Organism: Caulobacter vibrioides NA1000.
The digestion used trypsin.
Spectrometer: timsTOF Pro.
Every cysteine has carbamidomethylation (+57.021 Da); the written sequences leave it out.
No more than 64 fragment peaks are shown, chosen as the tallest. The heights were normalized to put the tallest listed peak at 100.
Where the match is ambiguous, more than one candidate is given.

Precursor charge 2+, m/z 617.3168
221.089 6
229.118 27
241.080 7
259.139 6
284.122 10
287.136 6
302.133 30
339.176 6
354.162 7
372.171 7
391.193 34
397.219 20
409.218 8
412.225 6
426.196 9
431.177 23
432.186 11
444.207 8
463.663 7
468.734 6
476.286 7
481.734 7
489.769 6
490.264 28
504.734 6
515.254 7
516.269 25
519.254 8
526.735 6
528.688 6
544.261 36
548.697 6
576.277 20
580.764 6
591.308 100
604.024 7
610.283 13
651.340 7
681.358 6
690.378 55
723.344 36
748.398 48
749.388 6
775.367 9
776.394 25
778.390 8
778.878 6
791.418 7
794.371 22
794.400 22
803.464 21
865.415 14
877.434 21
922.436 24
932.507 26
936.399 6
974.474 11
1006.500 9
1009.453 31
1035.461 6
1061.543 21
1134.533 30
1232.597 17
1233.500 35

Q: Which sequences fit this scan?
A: TAEELVTVTDR - confident

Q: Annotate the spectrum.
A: {"391.19": "y3", "490.26": "y4", "591.31": "y5", "690.38": "y6", "803.46": "y7", "932.51": "y8", "1061.54": "y9", "302.13": "b3", "431.18": "b4", "544.26": "b5", "284.12": "b3-H2O", "516.27": "a5"}

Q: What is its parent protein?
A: Acetyl-coenzyme A synthetase (CCNA_02045, A0A0H3C820), residues 230 to 240.